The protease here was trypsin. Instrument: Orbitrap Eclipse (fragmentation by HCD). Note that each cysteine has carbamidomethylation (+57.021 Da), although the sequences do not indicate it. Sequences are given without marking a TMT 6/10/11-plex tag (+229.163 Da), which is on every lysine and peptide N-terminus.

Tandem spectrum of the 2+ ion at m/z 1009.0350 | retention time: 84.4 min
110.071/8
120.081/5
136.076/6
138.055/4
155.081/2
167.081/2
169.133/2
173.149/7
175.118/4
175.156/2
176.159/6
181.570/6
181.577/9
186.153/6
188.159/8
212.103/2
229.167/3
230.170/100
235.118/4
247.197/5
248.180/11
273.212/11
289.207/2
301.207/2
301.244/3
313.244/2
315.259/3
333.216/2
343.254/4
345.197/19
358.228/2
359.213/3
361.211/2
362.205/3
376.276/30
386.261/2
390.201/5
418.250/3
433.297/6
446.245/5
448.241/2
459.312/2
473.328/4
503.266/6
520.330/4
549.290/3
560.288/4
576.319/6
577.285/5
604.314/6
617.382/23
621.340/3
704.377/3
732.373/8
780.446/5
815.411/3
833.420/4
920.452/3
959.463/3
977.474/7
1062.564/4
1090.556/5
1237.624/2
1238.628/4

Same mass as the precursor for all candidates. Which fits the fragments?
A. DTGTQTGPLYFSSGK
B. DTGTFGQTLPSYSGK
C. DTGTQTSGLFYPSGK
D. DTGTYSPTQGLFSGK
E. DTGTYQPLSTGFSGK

Candidate C. b and y ion matches: 9 for A, 7 for B, 15 for C, 7 for D and 7 for E.

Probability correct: 99%
Peak labels: 120.081 -> imm(F), 136.076 -> imm(Y), 230.170 -> cleaved tag, 345.197 -> b1, 376.276 -> y1, 418.250 -> a2, 433.297 -> y2, 446.245 -> b2, 503.266 -> b3, 520.330 -> y3, 576.319 -> a4, 604.314 -> b4, 617.382 -> y4, 704.377 -> a5, 732.373 -> b5, 780.446 -> y5, 815.411 -> b6-18, 833.420 -> b6, 920.452 -> b7, 959.463 -> b8-18, 977.474 -> b8, 1062.564 -> a9, 1090.556 -> b9, 1237.624 -> b10